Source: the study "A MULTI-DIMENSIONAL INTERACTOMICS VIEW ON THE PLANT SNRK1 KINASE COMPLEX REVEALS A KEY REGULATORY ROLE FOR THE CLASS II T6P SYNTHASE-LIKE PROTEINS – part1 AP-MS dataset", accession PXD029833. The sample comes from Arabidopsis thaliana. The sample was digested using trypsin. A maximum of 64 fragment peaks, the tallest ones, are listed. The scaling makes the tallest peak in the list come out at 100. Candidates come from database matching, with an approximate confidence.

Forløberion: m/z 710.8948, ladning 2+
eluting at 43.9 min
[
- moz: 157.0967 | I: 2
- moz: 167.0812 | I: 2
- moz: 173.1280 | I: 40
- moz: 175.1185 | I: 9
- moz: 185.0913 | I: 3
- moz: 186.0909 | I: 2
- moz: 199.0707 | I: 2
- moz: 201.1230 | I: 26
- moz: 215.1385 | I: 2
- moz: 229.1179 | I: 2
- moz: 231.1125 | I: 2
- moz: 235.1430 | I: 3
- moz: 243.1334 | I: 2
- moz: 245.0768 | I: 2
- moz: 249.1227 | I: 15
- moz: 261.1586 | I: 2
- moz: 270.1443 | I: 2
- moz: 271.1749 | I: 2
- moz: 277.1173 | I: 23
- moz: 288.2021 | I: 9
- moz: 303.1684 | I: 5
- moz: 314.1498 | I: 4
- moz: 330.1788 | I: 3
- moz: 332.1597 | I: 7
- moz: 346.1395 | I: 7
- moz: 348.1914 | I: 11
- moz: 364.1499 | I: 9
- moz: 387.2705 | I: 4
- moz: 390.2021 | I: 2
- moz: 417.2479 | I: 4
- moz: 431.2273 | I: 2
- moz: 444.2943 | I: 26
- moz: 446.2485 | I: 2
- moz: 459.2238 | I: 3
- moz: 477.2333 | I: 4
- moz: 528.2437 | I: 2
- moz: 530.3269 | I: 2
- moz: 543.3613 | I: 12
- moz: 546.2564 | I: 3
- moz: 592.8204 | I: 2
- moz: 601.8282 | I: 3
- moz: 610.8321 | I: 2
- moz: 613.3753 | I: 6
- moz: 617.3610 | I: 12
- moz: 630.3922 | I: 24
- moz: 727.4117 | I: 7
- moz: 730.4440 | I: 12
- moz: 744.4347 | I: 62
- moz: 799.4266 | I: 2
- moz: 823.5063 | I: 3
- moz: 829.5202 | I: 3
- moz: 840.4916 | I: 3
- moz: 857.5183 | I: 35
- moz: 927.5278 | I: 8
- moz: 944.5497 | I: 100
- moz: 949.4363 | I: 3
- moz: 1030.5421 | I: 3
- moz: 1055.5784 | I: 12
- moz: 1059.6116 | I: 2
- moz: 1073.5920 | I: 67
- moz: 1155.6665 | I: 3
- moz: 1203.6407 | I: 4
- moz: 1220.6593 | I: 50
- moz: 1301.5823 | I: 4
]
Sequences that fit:
#1 SLFESLNSVGVLR (confidence 99%)
Formula: C63H105N17O20
Calculated monoisotopic mass: 1419.7722 Da
Precursor mass error: +2.0 ppm
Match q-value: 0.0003
Order taken from the database: S1-L2
Peak labels: 175.1185 is y1; 288.2021 is y2; 387.2705 is y3; 444.2943 is y4; 543.3613 is y5; 630.3922 is y6; 744.4347 is y7; 857.5183 is y8; 944.5497 is y9; 1073.5920 is y10; 1220.6593 is y11; 610.8321 is y11^2+; 201.1230 is b2; 348.1914 is b3; 477.2333 is b4; 271.1749 is y2-NH3; 727.4117 is y7-NH3; 840.4916 is y8-NH3; 927.5278 is y9-NH3; 1055.5784 is y10-H2O; 1203.6407 is y11-NH3; 601.8282 is y11-H2O^2+; 330.1788 is b3-H2O; 459.2238 is b4-H2O; 546.2564 is b5-H2O; 173.1280 is a2; 157.0967 is int VG; 249.1227 is int FE-CO; 261.1586 is int LF; 277.1173 is int FE; 346.1395 is int FES-H2O; 364.1499 is int FES; 390.2021 is int LFE